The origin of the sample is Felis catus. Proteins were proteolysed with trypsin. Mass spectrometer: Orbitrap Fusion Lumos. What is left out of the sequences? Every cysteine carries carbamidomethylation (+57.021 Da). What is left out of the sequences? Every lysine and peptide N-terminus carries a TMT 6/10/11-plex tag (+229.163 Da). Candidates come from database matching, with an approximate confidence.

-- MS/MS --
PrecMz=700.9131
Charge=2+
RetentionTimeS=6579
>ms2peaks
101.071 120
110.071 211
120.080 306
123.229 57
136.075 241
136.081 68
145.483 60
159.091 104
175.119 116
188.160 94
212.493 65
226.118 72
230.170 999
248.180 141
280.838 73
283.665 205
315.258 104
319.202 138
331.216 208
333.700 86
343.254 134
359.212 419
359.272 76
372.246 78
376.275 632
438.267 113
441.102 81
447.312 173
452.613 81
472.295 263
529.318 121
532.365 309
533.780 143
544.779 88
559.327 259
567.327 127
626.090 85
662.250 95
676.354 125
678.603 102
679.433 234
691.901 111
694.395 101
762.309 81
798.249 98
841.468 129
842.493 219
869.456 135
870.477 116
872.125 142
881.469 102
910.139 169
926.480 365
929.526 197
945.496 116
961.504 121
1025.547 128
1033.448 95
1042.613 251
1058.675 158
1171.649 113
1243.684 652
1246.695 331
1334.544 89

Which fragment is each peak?
376.275 -> y1+ +K, 532.365 -> y3+ +GV, 679.433 -> y4+ +F, 842.493 -> y5+ +Y, 929.526 -> y6+ +S, 1042.613 -> y7+ +L, 359.212 -> b1+ +E, 472.295 -> b2+ +L, 559.327 -> b3+ +S, 869.456 -> b5+ +YF, 926.480 -> b6+ +G, 1025.547 -> b7+ +V, 331.216 -> a1+, 841.468 -> a5+, 691.901 -> prec-H2O++, 120.080 -> imm F, 136.075 -> imm Y, 230.170 -> whole tag

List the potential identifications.
ELSYFGVK - high

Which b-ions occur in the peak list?
b1, b2, b3, b5, b6 and b7.

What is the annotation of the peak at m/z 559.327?
At m/z 559.327 the ion is b3+, which denotes the first 3 residues (ELS), charge 1+.

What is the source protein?
Retinol dehydrogenase 16 (RDH16, A0ABI7Y505), residues 267 to 274.